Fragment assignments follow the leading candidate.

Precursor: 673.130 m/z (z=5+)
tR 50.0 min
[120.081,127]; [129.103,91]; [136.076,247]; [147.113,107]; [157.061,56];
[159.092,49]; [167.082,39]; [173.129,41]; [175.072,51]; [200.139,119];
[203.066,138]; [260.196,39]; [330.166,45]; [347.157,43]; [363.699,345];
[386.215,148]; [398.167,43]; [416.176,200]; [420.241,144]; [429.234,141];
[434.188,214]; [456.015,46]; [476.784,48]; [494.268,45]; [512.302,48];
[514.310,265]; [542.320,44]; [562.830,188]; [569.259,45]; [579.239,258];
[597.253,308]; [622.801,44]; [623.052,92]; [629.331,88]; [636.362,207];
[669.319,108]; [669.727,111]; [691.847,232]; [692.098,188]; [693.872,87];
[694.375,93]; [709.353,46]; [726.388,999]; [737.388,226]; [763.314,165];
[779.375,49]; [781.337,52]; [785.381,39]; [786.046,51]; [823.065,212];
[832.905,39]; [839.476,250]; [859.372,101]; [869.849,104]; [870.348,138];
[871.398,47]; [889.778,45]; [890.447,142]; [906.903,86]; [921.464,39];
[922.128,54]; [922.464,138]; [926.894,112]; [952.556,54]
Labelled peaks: y(3) +PNR 386.215, y(4) +K 514.310, y(5) +D 629.331, y(6) +P 726.388, y(6)^2 363.699, y(7) +L 839.476, y(7)^2 420.241, y(8) +I 952.556, y(8)^2 476.784, y(9)^2 +A 512.302, y(10)^2 +T 562.830, y(11)^2 +F 636.362, y(12)^2 +D 693.872, y(13)^2 +S 737.388, precursor-NH3^5 669.727, internal-SD-CO 175.072, internal-SD 203.066, imm. F 120.081, y(12)^2 isotope 694.375
Proposed peptide: [+42.0106]-GMRTRLGC[+57.0215]LSHKSDSC[+57.0215]SDFTAILPDKPNR
Certainty: high
Modified residues: acetylation on the N-terminus, carbamidomethylation on C8 and carbamidomethylation on C16 | Formula: C139H229N45O46S3 | Calculated monoisotopic mass: 3360.6125 Da | Backbone bonds with an ion: 11 of 28 | Measured neutral mass: 3360.614 Da | Order taken from the database: G1-C16, P27-R29

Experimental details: Organism: Homo sapiens. Cleavage enzyme: trypsin. Which fragmentation method? HCD.